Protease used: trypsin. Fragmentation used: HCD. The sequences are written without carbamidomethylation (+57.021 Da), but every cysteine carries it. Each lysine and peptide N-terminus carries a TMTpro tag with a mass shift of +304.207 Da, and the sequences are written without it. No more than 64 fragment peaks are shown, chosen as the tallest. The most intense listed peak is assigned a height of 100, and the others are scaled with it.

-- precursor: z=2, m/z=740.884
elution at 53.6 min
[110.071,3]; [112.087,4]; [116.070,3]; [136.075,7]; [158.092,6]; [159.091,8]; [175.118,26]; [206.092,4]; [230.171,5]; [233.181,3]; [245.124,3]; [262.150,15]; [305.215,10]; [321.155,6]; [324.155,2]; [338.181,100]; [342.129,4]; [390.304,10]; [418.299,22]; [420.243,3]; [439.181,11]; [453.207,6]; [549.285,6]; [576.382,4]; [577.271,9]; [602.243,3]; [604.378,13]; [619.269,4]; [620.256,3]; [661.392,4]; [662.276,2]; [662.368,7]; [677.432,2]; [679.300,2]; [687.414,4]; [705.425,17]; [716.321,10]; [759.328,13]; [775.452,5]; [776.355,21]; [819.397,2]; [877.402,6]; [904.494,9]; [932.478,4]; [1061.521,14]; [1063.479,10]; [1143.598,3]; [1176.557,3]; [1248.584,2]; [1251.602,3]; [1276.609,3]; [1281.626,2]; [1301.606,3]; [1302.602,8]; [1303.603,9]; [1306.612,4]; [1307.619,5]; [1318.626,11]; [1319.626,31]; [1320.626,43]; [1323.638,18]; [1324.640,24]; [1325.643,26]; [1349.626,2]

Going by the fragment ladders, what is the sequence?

The precursor at m/z 740.884 with charge 2+ has a neutral mass of 1479.753 Da.

y series from the C-terminal end, starting value H2O + H+ (19.018):
y1 175.118: +156.100 = R
y2 262.150: +87.032 = S
y4 577.271: +315.121 = a gap (could be E + W, in either order)
y6 819.397: +242.126 = a gap (could be E + L/I, in either order)
y7 932.478: +113.081 = L/I
y8 1061.521: +129.043 = E
From the final y ion to the whole peptide (MH+): 419.24 = D with the terminal +304.21

b series | from N-terminus | start H+ (1.007):
b1 420.243: +419.236 = D with the terminal +304.21
b2 549.285: +129.042 = E
b3 662.368: +113.083 = L/I
b4 775.452: +113.084 = L/I
b5 904.494: +129.042 = E

Sequence with mass gaps: DELLE(315.121 Da)SR. Mass does not tell L from I, so L stands for either.

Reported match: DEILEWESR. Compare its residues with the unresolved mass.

315.121 Da is WE, whose residues add up to 315.122.
The whole peptide comes to 1479.753 Da, against 1479.753 measured.

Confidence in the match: 0.95
Peak assignments:
| m/z | ion |
|---|---|
| 175.118 | y1 |
| 262.150 | y2 |
| 577.271 | y4 |
| 819.397 | y6 |
| 932.478 | y7 |
| 1061.521 | y8 |
| 420.243 | b1 |
| 549.285 | b2 |
| 662.368 | b3 |
| 775.452 | b4 |
| 904.494 | b5 |
| 158.092 | y1-NH3 |
| 245.124 | y2-NH3 |
| 112.087 | immonium R-NH3 |
| 159.091 | immonium W |
| 305.215 | cleaved tag |
Looks chimeric with: LWTPPEDYR (2+), giving y2 338.181, y3 453.207, b2 604.378, y5 679.300, b3 705.425, y6 776.355, y7 877.402, y8 1063.479, b7 1143.598